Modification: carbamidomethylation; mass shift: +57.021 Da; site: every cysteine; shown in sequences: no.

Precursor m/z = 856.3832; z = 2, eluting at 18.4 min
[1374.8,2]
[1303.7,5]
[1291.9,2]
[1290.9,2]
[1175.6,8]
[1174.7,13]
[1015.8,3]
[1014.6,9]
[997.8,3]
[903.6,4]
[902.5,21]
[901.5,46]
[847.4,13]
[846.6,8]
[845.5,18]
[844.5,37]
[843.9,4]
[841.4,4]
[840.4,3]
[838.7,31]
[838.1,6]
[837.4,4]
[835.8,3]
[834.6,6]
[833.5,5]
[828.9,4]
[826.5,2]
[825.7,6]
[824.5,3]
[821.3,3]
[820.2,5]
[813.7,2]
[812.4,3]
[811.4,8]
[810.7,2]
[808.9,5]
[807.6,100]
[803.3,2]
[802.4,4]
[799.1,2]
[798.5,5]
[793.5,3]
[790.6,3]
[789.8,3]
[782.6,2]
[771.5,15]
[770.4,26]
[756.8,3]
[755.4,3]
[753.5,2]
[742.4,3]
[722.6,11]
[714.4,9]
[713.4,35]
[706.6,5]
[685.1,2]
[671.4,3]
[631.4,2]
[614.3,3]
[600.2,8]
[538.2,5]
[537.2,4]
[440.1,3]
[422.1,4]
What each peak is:
y(4) 422.1
y(5) +D 537.2
y(8) +PPL 844.5
y(9) +G 901.5
y(10) +L 1014.6
y(11) +C 1174.7
y(12) +E 1303.7
y(13) +A 1374.8
b(5) 538.2
b(7) +CL 811.4
y(14)-H3PO4²⁺ 722.6
b(6)-H3PO4 600.2
b(7)-H3PO4 713.4
b(8)-H3PO4 770.4
a(8) 840.4
prec-H3PO4²⁺ 807.6
prec-H2O²⁺ 847.4
b(7)-H3PO4 isotope 714.4
b(8)-H3PO4 isotope 771.5
b(7) isotope 812.4
y(8) isotope 845.5
y(9) isotope 902.5
y(10) isotope 1015.8
Candidate sequences:
* AVS[Phospho]AECLGPPLDSSTK (prob. 0.98)
PTMs: phosphorylation on S3 | Calculated mass: 1710.7536 Da | Explained intensity: 69% | Bond coverage: 8 of 15 | Neutral mass: 1710.752 Da | Residues the ladder does not order: A1-S3, P9-L11, S13-K16

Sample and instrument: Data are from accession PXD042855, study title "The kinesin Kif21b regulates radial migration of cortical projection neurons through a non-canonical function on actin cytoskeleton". Sample: Mus musculus. Sample conditions: material: brain cortex; time: embryonic day 18. The digestion used trypsin. Instrument: Orbitrap Exploris 480 (fragmentation by CID). Fragment m/z values are accurate only to about 0.5.